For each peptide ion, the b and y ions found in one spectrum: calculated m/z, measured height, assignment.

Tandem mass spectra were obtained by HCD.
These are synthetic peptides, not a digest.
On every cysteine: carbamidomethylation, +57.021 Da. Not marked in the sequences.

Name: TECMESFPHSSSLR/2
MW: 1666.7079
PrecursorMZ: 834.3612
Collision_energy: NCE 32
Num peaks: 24
175.119 9 y1
231.098 13 b2
288.203 2 y2
375.235 3 y3
391.128 23 b3
392.209 6 y7++
462.267 8 y4
509.259 1 y9++
522.169 4 b4
549.299 15 y5
573.781 2 y10++
639.301 2 y11++
647.247 1 b11++
651.211 3 b5
686.358 9 y6
719.316 11 y12++
738.243 2 b6
783.411 100 y7
783.837 2 y13++
930.479 22 y8
1017.511 38 y9
1146.554 28 y10
1277.594 21 y11
1437.625 13 y12

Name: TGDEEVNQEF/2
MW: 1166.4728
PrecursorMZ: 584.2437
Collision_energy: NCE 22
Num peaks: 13
166.086 100 y1
274.103 9 b3
295.129 14 y2
403.146 17 b4
423.187 9 y3
532.189 34 b5
537.230 36 y4
631.257 70 b6
636.299 5 y5
745.300 14 b7
765.341 3 y6
873.358 34 b8
1002.401 47 b9

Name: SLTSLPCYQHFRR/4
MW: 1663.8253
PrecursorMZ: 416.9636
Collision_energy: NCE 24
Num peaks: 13
175.119 5 y1
201.123 14 b2
302.171 1 b3
372.207 4 y5++
388.522 31 y8+++
426.217 5 y9+++
453.738 15 y6++
455.228 1 y10+++
502.287 4 b5
533.754 19 y7++
582.280 100 y8++
638.822 17 y9++
682.338 11 y10++

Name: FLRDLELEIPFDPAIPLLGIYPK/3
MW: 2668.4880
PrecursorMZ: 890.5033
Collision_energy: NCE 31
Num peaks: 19
147.113 5 y1
244.166 20 y2
407.229 12 y3
450.781 5 y8++
507.323 3 y9++
577.334 10 y5
690.419 5 y6
770.942 5 y14++
774.414 11 b6
887.499 11 b7
900.555 74 y8
1013.639 10 y9
1016.541 100 b8
1129.625 65 b9
1181.729 45 y11
1296.756 5 y12
1373.746 4 b11
1488.773 17 b12
1540.877 10 y14

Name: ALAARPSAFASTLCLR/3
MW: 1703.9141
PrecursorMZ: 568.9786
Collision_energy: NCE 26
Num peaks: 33
175.119 2 y1
185.128 15 b2
256.166 2 b3
281.163 2 y4++
288.203 2 y2
327.203 1 b4
331.686 2 y5++
369.716 2 b8++
375.202 3 y6++
410.721 1 y7++
443.251 12 b9++
448.234 15 y3
478.769 7 b10++
483.304 2 b5
522.285 2 b11++
561.318 21 y4
572.809 1 b12++
611.816 1 y11++
662.365 16 y5
667.389 2 b7
689.867 2 y12++
725.385 13 y13++
738.426 19 b8
749.397 33 y6
760.904 100 y14++
817.446 3 y15++
820.435 13 y7
885.494 17 b9
956.531 9 b10
967.503 1 y8
1043.563 2 b11
1144.611 1 b12
1222.625 1 y11

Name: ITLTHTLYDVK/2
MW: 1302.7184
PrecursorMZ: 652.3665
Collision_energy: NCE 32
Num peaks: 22
147.113 50 y1
215.139 52 b2
246.181 100 y2
361.208 9 y3
438.235 19 y7++
488.759 18 y8++
524.271 15 y4
529.779 3 b9++
545.301 11 y9++
566.330 10 b5
595.824 30 y10++
637.356 12 y5
667.377 15 b6
738.403 29 y6
780.461 11 b7
875.462 31 y7
943.525 9 b8
976.510 38 y8
1058.552 43 b9
1089.594 24 y9
1157.620 3 b10
1190.642 8 y10

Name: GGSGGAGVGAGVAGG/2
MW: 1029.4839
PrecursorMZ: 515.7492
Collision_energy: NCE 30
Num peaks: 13
115.050 6 b2
133.061 100 y2
202.082 6 b3
204.098 63 y3
360.188 8 y5
387.162 11 b6
488.246 29 y7
543.252 13 b8
600.274 8 b9
671.311 17 b10
728.332 36 b11
827.401 31 b12
898.438 11 b13

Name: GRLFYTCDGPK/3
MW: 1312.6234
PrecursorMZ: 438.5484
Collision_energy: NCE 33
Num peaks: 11
147.113 28 y1
214.130 26 b2
244.166 26 y2
301.187 85 y3
327.214 36 b3
416.214 26 y4
474.282 100 b4
576.245 71 y5
637.346 33 b5
677.292 72 y6
840.356 7 y7

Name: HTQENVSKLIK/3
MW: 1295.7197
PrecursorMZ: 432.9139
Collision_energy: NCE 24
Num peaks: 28
147.113 39 y1
239.114 15 b2
248.611 4 b4++
260.197 10 y2
294.708 15 y5++
305.633 23 b5++
344.242 9 y6++
355.167 4 b6++
367.172 14 b3
373.281 18 y3
398.683 4 b7++
401.263 14 y7++
462.730 2 b8++
465.785 2 y8++
496.215 33 b4
501.376 17 y4
519.272 36 b9++
529.814 8 y9++
575.814 22 b10++
580.338 34 y10++
588.408 100 y5
610.258 83 b5
687.476 23 y6
709.326 19 b6
796.358 11 b7
801.519 8 y7
924.453 5 b8
930.562 3 y8

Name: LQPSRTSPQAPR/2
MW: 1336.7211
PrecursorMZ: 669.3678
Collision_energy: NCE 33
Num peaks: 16
175.119 33 y1
242.150 100 b2
272.172 37 y2
343.209 10 y3
456.754 9 y8++
548.797 88 y10++
568.320 26 y5
582.336 16 b5
612.826 13 y11++
655.352 39 y6
756.400 34 y7
770.416 12 b7
995.527 22 b9
1066.564 34 b10
1096.586 10 y10
1163.617 10 b11

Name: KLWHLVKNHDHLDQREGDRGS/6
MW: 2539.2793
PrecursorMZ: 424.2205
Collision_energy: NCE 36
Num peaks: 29
106.050 4 y1
163.071 1 y2
283.166 1 b4++
302.146 1 y8+++
319.172 9 y3
378.183 1 y10+++
388.686 3 y7++
389.242 1 b6++
423.869 5 y11+++
434.199 2 y4
452.715 100 y8++
462.212 3 y12+++
491.221 7 y5
507.898 8 y13+++
510.229 43 y9++
545.912 5 y14+++
565.325 2 b4
566.771 15 y10++
588.610 8 y15+++
620.263 5 y6
621.633 4 y16+++
635.300 16 y11++
659.328 3 y17+++
692.814 6 y12++
705.014 1 y18+++
761.343 3 y13++
818.365 2 y14++
882.412 1 y15++
904.423 1 y8

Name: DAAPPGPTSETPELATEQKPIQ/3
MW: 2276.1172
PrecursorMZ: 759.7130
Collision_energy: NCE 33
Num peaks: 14
147.076 100 y1
187.071 52 b2
258.108 36 b3
260.160 13 y2
355.161 11 b4
357.213 45 y3
452.214 5 b5
485.308 21 y4
613.367 18 y5
742.409 17 y6
843.457 22 y7
914.494 15 y8
1010.515 5 y19++
1027.578 6 y9

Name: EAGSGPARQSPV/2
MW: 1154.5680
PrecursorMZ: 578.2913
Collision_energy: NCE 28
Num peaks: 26
118.086 1 y1
201.087 9 b2
215.139 100 y2
258.108 4 b3
302.171 14 y3
345.140 4 b4
377.714 11 y7++
402.162 3 b5
406.225 10 y8++
427.709 1 b9++
430.230 1 y4
449.741 4 y9++
471.225 4 b10++
478.251 12 y10++
513.770 3 y11++
519.752 4 b11++
586.331 9 y5
657.368 3 y6
726.353 5 b8
754.421 35 y7
811.442 38 y8
854.411 8 b9
898.474 12 y9
941.444 50 b10
955.496 32 y10
1026.533 1 y11